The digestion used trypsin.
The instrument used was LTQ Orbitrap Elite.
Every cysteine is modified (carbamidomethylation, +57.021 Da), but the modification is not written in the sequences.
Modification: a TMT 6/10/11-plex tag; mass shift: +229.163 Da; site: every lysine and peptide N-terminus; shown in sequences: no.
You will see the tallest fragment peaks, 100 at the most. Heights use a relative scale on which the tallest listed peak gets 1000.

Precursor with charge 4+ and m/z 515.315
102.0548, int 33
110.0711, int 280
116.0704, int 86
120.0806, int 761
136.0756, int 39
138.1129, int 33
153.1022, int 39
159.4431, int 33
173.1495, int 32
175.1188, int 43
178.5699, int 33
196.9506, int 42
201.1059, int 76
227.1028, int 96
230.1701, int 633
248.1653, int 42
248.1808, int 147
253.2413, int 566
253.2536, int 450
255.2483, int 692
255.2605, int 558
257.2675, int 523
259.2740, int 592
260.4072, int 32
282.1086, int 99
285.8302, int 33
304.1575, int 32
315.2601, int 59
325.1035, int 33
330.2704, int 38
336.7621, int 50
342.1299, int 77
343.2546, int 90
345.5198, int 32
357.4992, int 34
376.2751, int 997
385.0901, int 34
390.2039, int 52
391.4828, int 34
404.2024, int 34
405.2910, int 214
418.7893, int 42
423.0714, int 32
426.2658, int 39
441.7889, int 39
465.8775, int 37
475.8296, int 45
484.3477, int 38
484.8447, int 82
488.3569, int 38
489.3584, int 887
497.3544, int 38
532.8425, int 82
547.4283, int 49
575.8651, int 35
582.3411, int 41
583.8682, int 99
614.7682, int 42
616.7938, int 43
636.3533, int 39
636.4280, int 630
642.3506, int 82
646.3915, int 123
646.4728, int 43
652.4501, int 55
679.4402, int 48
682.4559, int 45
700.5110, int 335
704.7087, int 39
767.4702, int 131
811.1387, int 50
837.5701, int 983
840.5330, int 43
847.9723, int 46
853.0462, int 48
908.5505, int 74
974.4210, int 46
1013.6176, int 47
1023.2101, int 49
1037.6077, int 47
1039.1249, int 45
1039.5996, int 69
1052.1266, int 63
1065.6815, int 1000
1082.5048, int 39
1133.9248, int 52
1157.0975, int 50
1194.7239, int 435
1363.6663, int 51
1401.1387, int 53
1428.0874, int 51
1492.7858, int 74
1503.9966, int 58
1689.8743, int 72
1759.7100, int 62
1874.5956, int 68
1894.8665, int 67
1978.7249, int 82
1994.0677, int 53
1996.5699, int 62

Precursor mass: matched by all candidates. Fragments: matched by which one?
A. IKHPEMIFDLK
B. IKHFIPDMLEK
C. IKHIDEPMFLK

Option C. Looking at matched b and y ions, we get 6 for A, 4 for B and 11 for C.

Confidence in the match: 0.99
Interpreted peaks:
ion	m/z
imm E	102.0548
imm H	110.0711
imm F	120.0806
int(EP)	227.1028
cleaved tag	230.1701
a1	315.2601
int(DEP)	342.1299
b1	343.2546
y1	376.2751
b4++	475.8296
y2	489.3584
y3	636.4280
b7++	646.3915
b2	700.5110
y4	767.4702
b3	837.5701
b5	1065.6815
b6	1194.7239